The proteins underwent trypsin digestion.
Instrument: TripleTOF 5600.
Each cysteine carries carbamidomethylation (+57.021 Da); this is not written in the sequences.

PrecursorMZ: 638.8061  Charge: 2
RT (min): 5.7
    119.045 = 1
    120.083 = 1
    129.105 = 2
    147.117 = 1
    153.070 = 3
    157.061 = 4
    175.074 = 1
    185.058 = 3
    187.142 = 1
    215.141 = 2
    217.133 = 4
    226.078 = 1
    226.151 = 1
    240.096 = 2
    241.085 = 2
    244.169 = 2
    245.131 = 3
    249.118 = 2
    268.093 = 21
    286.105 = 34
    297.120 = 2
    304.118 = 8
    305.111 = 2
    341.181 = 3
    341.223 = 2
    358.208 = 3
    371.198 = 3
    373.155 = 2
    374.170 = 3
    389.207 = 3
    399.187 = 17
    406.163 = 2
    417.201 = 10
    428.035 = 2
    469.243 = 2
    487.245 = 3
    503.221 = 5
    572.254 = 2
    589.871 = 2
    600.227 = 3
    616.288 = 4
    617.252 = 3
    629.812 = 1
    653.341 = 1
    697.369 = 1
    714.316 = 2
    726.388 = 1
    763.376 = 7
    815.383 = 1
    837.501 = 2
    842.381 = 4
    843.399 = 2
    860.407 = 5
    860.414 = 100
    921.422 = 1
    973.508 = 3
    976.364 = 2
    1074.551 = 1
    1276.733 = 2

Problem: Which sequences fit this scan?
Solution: DSTIPFEENPK, 99%

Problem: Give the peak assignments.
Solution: F immonium (120.083), y1-H2O (129.105), a2 (175.074), b2-H2O (185.058), int TI (215.141), int PF-CO (217.133), y2 (244.169), int PF (245.131), b3-H2O (286.105), b3 (304.118), y3-NH3 (341.181), y3 (358.208), int PFE (374.170), a4 (389.207), b4-H2O (399.187), int FEE (406.163), b4 (417.201), y4-H2O (469.243), y4 (487.245), y5 (616.288), p-H2O²⁺ (629.812), int PFEENP (714.316), y6 (763.376), y7-NH3 (843.399), y7 (860.414), y8 (973.508), y9 (1074.551)